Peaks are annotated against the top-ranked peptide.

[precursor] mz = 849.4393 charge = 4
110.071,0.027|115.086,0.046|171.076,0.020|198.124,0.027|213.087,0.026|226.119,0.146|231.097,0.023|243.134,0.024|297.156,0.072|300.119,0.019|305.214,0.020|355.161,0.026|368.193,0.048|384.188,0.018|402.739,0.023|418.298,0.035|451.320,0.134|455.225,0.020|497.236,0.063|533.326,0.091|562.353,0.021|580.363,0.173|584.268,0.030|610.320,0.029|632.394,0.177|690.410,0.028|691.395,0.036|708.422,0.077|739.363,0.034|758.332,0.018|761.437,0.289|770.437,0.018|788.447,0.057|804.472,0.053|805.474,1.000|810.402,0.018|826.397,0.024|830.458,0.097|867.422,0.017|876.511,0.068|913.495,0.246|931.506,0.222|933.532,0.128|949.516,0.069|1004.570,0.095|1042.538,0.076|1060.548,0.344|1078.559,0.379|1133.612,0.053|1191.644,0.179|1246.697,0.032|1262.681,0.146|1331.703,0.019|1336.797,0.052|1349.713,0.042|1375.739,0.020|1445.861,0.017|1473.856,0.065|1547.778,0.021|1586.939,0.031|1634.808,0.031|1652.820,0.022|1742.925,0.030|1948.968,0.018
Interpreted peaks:
- y1, 451.32
- y2, 580.36
- y3, 708.42
- y4, 805.47
- y5, 876.51
- y6, 933.53
- y7, 1004.57
- y8, 1133.61
- y9, 1246.70
- y10, 1375.74
- y14, 1742.93
- b1, 418.30
- b2, 533.33
- b3, 632.39
- b4, 761.44
- b6, 949.52
- b7, 1078.56
- b8, 1191.64
- b9, 1262.68
- b10, 1349.71
- b13, 1652.82
- b16, 1948.97
- y2-18, 562.35
- y3-18, 690.41
- y3-17, 691.40
- y4-17, 788.45
- b5-18, 830.46
- b6-18, 931.51
- b7-18, 1060.55
- b10-18, 1331.70
- b12-18, 1547.78
- b13-18, 1634.81
- PQ-28 internal, 198.12
- TE-18 internal, 213.09
- PQ internal, 226.12
- TE internal, 231.10
- EL internal, 243.13
- PQA internal, 297.16
- PQE internal, 355.16
- PQAA internal, 368.19
- SPQA internal, 384.19
- PQAAE internal, 497.24
- PQAAEL internal, 610.32
- cleaved tag, 305.21
Possible peptides:
1) (tmtpro)-IDVESTELASSESPQAAELEAGAPQEK(tmtpro) - 99%
Error: -0.1 ppm
Explained intensity: 85%
Bond coverage: 21 of 26
From protein: Amphiphysin (Amph, O08838)
Measured neutral mass: 3393.728 Da

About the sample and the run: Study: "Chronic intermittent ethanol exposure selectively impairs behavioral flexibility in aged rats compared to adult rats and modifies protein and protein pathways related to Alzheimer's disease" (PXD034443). The sample is from Rattus norvegicus. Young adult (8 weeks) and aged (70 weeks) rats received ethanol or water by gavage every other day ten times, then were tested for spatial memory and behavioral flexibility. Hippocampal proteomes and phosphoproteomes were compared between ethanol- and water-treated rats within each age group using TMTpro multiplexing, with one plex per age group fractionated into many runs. The peptides result from digestion with trypsin. What were the spectra measured on? Q Exactive HF.